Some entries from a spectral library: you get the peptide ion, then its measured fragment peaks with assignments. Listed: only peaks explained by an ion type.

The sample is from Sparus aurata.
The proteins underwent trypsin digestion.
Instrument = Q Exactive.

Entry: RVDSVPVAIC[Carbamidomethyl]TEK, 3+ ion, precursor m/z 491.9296
112.0870 8 Imm-R-NH3
129.1024 23 y1-H2O
133.0429 10 Imm-C(cam)
147.1131 15 y1
157.1339 14 int AI-CO
169.1336 62 int VP-CO
185.1292 11 int AI
197.1289 23 int VP
268.1664 11 int PVA
371.2031 42 b3
377.2030 12 y3
440.2240 26 b4-H2O
458.2358 100 b4
529.3098 71 a5
537.2336 43 y4
557.3046 99 b5
650.3165 26 y5
721.3548 52 y6
820.4240 20 y7
917.4737 15 y8
Confidence in the match: 0.99

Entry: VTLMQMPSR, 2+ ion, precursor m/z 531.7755
86.0970 100 Imm-L/I
173.1285 58 a2
201.1233 33 b2
296.1969 22 b3-H2O
359.2030 28 y3
490.2448 28 y4
618.3024 63 y5
749.3418 36 y6
Confidence in the match: 0.99